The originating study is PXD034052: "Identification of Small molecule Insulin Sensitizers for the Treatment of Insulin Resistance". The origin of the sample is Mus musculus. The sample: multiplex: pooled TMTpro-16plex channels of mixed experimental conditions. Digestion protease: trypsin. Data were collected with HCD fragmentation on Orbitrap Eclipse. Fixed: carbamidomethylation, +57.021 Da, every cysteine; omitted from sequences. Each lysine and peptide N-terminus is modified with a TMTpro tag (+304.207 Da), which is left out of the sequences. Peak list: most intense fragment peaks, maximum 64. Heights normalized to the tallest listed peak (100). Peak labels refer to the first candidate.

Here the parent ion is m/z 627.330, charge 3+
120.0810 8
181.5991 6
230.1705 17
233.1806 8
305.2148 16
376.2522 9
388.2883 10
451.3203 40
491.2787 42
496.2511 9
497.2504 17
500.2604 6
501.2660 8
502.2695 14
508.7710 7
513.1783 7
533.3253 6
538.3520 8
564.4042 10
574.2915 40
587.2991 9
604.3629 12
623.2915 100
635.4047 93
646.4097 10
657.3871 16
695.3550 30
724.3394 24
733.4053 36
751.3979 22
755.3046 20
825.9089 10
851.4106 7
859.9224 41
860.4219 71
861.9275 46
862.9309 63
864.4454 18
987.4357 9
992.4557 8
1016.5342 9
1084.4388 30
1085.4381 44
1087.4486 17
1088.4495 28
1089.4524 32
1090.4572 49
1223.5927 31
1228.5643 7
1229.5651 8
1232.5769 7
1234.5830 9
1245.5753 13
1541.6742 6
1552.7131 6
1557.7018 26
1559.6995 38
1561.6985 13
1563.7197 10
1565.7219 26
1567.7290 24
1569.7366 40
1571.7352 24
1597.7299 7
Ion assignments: y_1 (451.3203) | y_2 (538.3520) | y_3 (635.4047) | y_6 (1016.5342) | y_6(2+) (508.7710) | y_7(2+) (574.2915) | y_9(2+) (695.3550) | b_1 (376.2522) | b_2 (491.2787) | b_3 (604.3629) | b_4 (733.4053) | b_5 (864.4454) | b_8 (1245.5753) | y_6-NH3(2+) (500.2604) | internal-MPFD[Cation:Na] (513.1783) | F immonium (120.0810) | intact tag (305.2148)
Sequence: ADIEMPFDPSK, carrying a sodium ion in place of a proton (+21.982 Da) at an undetermined site (0.90)
Protein: Filamin-B (Flnb, Q80X90); Location: 1125-1135; Observed mass: 1878.968 Da